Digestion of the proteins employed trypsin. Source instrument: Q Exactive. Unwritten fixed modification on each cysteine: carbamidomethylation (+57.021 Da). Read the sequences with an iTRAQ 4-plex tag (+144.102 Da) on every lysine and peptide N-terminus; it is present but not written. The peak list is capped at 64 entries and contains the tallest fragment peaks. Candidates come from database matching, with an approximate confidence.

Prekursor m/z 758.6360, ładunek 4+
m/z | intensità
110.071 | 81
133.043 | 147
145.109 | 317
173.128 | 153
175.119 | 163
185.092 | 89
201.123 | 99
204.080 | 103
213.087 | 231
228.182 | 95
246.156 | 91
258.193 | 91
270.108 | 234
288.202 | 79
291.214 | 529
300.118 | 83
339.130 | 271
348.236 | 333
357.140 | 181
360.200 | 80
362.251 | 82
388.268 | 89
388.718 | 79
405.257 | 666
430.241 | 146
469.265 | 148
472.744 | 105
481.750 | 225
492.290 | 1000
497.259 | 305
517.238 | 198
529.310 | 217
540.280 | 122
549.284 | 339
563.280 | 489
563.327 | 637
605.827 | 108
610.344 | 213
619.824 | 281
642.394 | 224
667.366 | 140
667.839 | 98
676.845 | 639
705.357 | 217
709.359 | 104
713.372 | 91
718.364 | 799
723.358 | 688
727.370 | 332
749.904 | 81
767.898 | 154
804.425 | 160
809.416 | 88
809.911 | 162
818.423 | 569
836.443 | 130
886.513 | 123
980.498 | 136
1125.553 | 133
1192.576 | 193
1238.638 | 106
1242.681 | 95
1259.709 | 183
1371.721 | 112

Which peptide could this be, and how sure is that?
TNHIGHTGYLNTVTVSPDGSLCASGGK
How sure: 99%

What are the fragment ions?
y4 (492.290) | b12-H2O++ (718.364) | y6 (723.358) | y3 (405.257) | b11++ (676.845) | y5 (563.327) | y1 (291.214) | b9++ (563.280) | y2 (348.236) | b12++ (727.370) | intact tag (145.109) | b3 (497.259) | b10++ (619.824) | int(PDG) (270.108) | int(PD) (213.087) | b8++ (481.750) | b4 (610.344) | y11 (1192.576) | int(SPDG) (357.140) | b6 (804.425) | b13-H2O++ (767.898) | int(TV-CO) (173.128) | a3 (469.265) | imm C(cam) (133.043) | b5 (667.366) | y9 (980.498) | b9 (1125.553) | y7 (836.443) | b10 (1238.638) | b8-H2O++ (472.744) | int(TV) (201.123) | b11-H2O++ (667.839) | b1 (246.156) | int(SP) (185.092) | int(SPD) (300.118) | imm H (110.071) | b2 (360.200)

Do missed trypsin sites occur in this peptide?
Missed sites: 0.

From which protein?
Small ribosomal subunit protein RACK1 (Rack1, P68040), residues 186 to 212.